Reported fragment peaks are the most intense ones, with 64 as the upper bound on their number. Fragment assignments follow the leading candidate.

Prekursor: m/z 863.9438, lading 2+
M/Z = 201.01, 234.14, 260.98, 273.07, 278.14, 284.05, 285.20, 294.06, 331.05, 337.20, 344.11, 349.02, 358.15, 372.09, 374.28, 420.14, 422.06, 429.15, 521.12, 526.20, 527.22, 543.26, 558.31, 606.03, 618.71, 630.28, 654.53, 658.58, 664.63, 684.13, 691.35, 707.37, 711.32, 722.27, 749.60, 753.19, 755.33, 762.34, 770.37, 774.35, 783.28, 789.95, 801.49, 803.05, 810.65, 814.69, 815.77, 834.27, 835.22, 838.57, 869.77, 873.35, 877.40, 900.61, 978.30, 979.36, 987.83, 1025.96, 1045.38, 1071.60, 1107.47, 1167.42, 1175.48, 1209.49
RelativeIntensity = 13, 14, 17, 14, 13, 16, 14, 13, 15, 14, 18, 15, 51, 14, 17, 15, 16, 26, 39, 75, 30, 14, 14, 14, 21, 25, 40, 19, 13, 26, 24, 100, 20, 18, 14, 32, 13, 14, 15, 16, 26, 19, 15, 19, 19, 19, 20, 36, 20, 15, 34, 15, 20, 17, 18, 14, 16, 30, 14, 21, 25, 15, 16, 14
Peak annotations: {"y(2)": 260.98, "y(3)": 358.15, "y(4)": 429.15, "y(5)": 526.20, "y(10)": 1107.47, "y(12)^2": 654.53, "b(3)": 349.02, "b(4)": 420.14, "y(7)-18": 722.27, "b(3)-18": 331.05, "y(5) 13C": 527.22}
Putative peptide: FSNAVTGFYTIPAPNK (99%)
Mods: none
Formula: C81H119N19O23
Bond coverage: 7 of 15
Taxon: Trichodesmium erythraeum
Neutral mass: 1725.873 Da
Order taken from the database: F1-N3, V5-T6, G7-I11, N15-K16

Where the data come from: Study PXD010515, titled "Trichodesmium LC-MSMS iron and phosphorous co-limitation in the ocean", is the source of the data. The sample was taken from Trichodesmium erythraeum IMS101. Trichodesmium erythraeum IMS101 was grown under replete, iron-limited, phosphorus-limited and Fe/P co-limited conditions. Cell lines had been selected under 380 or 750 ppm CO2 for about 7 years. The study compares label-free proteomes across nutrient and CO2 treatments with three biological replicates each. Conditions of this sample: strain: IMS101. Proteins were cut into peptides with trypsin. Spectra from Orbitrap Fusion. Fragments were measured at unit resolution, so match them within 0.5 m/z.